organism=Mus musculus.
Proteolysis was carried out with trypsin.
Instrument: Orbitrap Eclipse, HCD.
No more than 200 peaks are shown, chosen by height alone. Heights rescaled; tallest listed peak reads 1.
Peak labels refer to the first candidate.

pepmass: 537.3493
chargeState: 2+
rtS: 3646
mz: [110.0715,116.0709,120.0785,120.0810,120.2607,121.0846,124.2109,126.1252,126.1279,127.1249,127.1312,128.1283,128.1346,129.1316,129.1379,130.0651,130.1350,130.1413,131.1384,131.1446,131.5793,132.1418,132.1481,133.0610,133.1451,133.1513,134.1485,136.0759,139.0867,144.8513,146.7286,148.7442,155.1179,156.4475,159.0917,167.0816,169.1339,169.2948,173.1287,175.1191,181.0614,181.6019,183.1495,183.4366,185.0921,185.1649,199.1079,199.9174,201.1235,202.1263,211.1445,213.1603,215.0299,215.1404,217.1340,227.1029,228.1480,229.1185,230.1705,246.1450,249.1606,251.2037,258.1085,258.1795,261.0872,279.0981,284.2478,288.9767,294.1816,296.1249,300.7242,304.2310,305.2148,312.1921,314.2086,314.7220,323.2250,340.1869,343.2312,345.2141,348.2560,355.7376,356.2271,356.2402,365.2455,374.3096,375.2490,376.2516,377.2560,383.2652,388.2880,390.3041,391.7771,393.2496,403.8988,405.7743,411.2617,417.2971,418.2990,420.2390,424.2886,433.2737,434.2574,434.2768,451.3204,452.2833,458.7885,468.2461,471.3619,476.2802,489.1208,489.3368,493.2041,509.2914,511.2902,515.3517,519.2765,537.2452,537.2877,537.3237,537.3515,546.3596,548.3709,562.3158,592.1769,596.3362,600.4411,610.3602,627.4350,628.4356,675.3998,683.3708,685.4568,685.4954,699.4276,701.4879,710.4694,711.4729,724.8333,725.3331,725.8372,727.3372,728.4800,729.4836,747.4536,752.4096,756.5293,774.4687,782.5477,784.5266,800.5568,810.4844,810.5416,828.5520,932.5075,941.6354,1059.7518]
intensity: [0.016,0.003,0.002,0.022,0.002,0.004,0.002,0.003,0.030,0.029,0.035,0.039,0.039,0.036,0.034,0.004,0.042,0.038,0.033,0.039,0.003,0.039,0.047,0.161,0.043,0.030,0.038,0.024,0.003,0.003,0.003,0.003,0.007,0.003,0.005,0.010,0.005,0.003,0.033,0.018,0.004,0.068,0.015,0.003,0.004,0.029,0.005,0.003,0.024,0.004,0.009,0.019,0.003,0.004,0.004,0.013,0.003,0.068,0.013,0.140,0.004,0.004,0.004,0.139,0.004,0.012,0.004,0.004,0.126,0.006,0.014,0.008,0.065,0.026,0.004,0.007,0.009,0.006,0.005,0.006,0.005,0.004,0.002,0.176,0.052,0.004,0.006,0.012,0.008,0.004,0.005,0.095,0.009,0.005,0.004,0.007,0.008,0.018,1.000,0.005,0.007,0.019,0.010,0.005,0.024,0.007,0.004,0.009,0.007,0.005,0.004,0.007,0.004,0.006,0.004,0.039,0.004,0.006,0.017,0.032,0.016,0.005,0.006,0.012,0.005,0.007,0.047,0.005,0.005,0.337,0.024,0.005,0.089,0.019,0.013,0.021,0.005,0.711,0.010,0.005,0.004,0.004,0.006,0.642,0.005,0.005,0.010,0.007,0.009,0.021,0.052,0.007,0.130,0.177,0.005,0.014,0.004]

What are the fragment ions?
418.2990 [b_1], 711.4729 [b_4-H2O], 729.4836 [b_4], 628.4356 [b_3], 828.5520 [b_5], 246.1450 [y_2], 810.5416 [b_5-H2O], 294.1816 [internal-PIT-H2O], 390.3041 [a_1], 229.1185 [y_2-NH3], 305.2148 [intact tag], 800.5568 [a_5], 132.1481 [reporter], 600.4411 [a_3], 133.1451 [reporter], 130.1350 [reporter], 131.1446 [reporter], 128.1346 [reporter], 515.3517 [b_2], 128.1283 [reporter], 132.1418 [reporter], 134.1485 [reporter], 130.1413 [reporter], 129.1316 [reporter], 127.1312 [reporter], 129.1379 [reporter], 131.1384 [reporter], 173.1287 [internal-TV-CO], 126.1279 [reporter], 133.1513 [reporter], 185.1649 [internal-VL-CO], 127.1249 [reporter], 312.1921 [internal-PIT], 201.1235 [internal-TV], 701.4879 [a_4], 213.1603 [internal-VL], 537.3515 [prec^2], 183.1495 [internal-PI-CO], 941.6354 [b_6], 211.1445 [internal-PI], 411.2617 [internal-PITV], 345.2141 [y_3], 314.2086 [internal-ITV], 215.1404 [internal-IT], 202.1263 [internal-TV 13C], 126.1252 [reporter]

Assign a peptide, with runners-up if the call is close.
[TMTpro]-LPITVLN (confidence 99%)

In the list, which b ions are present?
b1, b2, b3, b4, b5 and b6.

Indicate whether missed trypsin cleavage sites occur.
There are none.

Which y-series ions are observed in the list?
y2 and y3.